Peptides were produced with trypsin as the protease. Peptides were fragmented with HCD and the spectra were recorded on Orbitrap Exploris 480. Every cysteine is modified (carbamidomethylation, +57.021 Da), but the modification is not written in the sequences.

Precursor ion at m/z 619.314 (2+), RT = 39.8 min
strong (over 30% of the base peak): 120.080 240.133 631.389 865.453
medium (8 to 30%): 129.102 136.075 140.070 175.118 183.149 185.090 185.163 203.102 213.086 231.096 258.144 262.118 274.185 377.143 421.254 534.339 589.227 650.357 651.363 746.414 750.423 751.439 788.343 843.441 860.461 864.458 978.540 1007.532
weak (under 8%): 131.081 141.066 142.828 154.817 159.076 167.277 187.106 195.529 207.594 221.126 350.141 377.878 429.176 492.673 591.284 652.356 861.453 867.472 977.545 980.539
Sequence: ETFNDPLFVR
Certainty: 0.99
Molecular formula: C57H84N14O17
Monoisotopic mass: 1236.6139 Da
Intensity explained: 49%
Bond coverage: 8 of 9
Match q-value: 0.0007
Peak labels: 120.080 -> Imm-F, 175.118 -> y1, 203.102 -> a2, 213.086 -> b2-H2O, 231.096 -> b2, 262.118 -> int(FN), 274.185 -> y2, 377.143 -> int(FND), 421.254 -> y3, 534.339 -> y4, 589.227 -> b5-H2O, 631.389 -> y5, 746.414 -> y6, 843.441 -> y7-NH3, 860.461 -> y7, 1007.532 -> y8